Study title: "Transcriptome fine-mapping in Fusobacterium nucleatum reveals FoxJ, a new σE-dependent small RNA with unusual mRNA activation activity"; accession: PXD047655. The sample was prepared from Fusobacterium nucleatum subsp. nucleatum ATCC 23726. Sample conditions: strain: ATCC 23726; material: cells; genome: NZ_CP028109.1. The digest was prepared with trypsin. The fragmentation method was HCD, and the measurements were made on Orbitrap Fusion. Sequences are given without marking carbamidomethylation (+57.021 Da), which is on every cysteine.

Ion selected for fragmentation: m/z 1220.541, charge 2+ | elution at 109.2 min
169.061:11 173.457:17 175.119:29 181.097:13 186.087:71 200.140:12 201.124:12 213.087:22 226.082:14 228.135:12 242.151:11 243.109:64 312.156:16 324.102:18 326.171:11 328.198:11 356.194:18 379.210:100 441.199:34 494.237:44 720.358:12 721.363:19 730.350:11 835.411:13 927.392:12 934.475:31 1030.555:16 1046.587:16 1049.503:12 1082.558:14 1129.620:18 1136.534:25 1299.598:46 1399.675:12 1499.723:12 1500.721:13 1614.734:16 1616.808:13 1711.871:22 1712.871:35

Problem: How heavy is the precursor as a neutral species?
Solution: Multiplying (m/z − 1.00728) by 2 gives a neutral mass of 2439.067 Da.

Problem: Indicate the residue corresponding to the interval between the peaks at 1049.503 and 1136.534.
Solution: Gap: 87.031 | Match: serine (S) | Residue mass: 87.032

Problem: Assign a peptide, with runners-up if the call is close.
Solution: NAGIYCFDTVYSDVNNLDGFR
Conf.: strong

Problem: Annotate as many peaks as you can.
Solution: b2-NH3 at 169.061 | y1 at 175.119 | b2 at 186.087 | internal-NL-CO at 200.140 | internal-TV at 201.124 | b3-NH3 at 226.082 | internal-NL at 228.135 | internal-AGI at 242.151 | b3 at 243.109 | internal-YC at 324.102 | a4 at 328.198 | b4 at 356.194 | y3 at 379.210 | y4 at 494.237 | y6 at 721.363 | y7 at 835.411 | y8 at 934.475 | y9 at 1049.503 | y10 at 1136.534 | y11 at 1299.598 | y13 at 1499.723 | y13 isotope at 1500.721 | y14 at 1614.734

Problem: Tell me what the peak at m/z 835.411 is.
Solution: m/z 835.411 corresponds to y7, i.e. the last 7 residues (NNLDGFR), charge 1+.

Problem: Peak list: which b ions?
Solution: b2, b3 and b4.

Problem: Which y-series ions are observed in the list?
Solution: y1, y3, y4, y6, y7, y8, y9, y10, y11, y13 and y14.

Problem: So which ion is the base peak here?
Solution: That peak, m/z 379.210, is y3: the last 3 residues (GFR), charge 1+.